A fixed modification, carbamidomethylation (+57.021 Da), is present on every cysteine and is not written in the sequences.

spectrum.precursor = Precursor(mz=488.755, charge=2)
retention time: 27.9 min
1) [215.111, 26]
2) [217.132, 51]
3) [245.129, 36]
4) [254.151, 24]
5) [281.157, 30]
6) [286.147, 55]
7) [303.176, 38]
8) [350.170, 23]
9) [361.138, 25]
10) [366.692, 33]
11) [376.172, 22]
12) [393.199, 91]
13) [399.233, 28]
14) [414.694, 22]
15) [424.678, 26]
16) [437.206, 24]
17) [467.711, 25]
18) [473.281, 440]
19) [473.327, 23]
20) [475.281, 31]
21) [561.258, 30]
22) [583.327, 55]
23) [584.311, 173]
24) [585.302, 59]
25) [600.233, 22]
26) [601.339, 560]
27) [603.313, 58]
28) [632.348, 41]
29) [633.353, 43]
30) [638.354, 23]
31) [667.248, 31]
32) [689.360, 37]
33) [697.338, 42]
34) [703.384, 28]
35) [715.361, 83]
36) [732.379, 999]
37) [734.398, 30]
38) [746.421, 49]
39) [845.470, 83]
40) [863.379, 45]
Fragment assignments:
y3+: 303.18
y5+: 473.28
y6+: 601.34
y7+: 732.38
y7++: 366.69
y8+: 845.47
b2+: 245.13
b3+: 376.17
b5+: 561.26
y2-NH3+: 215.11
y3-NH3+: 286.15
y4-NH3+: 399.23
y6-NH3+: 584.31
y7-NH3+: 715.36
Hits:
1) MIMQGLAGR - very high
Formula: C40H73N13O11S2 | Backbone bonds with an ion: 6 of 8 | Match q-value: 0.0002 | From protein: Protein FlaF (flaF, P21295) | Species: Caulobacter vibrioides | Neutral mass: 975.495 Da

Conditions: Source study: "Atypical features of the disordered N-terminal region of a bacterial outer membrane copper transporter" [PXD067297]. Species: Caulobacter vibrioides NA1000. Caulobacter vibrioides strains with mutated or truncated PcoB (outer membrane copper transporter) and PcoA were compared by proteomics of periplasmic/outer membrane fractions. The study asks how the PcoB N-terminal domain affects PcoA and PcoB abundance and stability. Recorded for this sample: strain: NA1000; medium: PYE. Proteins were cut into peptides with trypsin. The instrument was timsTOF Pro.